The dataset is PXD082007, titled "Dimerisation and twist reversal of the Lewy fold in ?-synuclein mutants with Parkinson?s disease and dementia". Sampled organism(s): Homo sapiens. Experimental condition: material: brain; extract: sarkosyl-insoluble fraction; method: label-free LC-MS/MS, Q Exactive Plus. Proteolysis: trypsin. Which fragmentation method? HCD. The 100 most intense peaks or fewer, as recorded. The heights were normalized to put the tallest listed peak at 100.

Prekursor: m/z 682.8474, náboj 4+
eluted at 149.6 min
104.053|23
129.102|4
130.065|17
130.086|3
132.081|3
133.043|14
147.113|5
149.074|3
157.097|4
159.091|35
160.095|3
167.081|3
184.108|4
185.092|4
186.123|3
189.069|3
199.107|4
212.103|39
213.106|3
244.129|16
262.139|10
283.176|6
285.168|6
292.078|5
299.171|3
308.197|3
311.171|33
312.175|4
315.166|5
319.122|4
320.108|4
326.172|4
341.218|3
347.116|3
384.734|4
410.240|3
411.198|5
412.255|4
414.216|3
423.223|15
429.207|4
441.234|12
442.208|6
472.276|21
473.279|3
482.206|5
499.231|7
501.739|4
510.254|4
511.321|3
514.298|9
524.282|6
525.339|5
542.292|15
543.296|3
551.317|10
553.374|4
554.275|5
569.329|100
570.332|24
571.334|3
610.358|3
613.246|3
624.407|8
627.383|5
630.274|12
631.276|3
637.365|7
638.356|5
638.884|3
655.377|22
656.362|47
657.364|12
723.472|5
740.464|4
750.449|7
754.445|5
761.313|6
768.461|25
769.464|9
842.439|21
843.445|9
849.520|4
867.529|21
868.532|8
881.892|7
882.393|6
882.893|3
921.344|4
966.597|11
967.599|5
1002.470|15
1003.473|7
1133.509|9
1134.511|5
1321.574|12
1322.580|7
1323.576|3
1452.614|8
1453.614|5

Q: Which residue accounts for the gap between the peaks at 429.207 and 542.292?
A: The observed gap, 113.085, agrees with the residue mass of leucine or isoleucine (L/I), 113.084.

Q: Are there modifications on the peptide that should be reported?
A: Modified: yes (carbamidomethylation on C19).

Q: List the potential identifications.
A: SGVAGGILLVVPNVMGMMC[Carbamidomethyl]WSPPLDK
Probability correct: 99%

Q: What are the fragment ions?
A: 147.113 = y1+, 262.139 = y2+, 472.276 = y4+, 569.329 = y5+, 285.168 = y5++, 656.362 = y6+, 842.439 = y7+, 1002.470 = y8+, 501.739 = y8++, 1133.509 = y9+, 1321.574 = y11+, 1452.614 = y12+, 881.892 = y15++, 244.129 = b3+, 315.166 = b4+, 429.207 = b6+, 542.292 = b7+, 655.377 = b8+, 768.461 = b9+, 867.529 = b10+, 966.597 = b11+, 129.102 = y1-H2O+, 130.086 = y1-NH3+, 551.317 = y5-H2O+, 638.356 = y6-H2O+, 411.198 = b6-H2O+, 524.282 = b7-H2O+, 637.365 = b8-H2O+, 750.449 = b9-H2O+, 849.520 = b10-H2O+, 514.298 = a7+, 627.383 = a8+, 740.464 = a9+, 157.097 = int(GV), 167.081 = int(SP-H2O), 184.108 = int(PN-CO), 185.092 = int(SP), 189.069 = int(MG), 212.103 = int(PN), 292.078 = int(MC[Carbamidomethyl]), 299.171 = int(AGGI), 308.197 = int(PPL), 311.171 = int(VPN), 319.122 = int(C[Carbamidomethyl]W-CO), 320.108 = int(MGM), 326.172 = int(PLD), 341.218 = int(GGIL), 347.116 = int(C[Carbamidomethyl]W), 410.240 = int(VVPN), 423.223 = int(PPLD), 499.231 = int(PNVMG), 630.274 = int(PNVMGM), 104.053 = immonium M, 133.043 = immonium C(cam), 159.091 = immonium W, 160.095 = immonium W isotope, 213.106 = int(PN) isotope, 312.175 = int(VPN) isotope, 473.279 = y4+ isotope, 543.296 = b7+ isotope, 570.332 = y5+ isotope, 571.334 = y5+ 2nd isotope, 631.276 = int(PNVMGM) isotope, 657.364 = y6+ isotope, 769.464 = b9+ isotope, 843.445 = y7+ isotope, 868.532 = b10+ isotope, 882.393 = y15++ isotope, 882.893 = y15++ 2nd isotope, 967.599 = b11+ isotope, 1003.473 = y8+ isotope, 1134.511 = y9+ isotope, 1322.580 = y11+ isotope, 1323.576 = y11+ 2nd isotope, 1453.614 = y12+ isotope

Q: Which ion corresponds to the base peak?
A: m/z 569.329 is assigned as y5+, that is, the last 5 residues (PPLDK), charge 1+.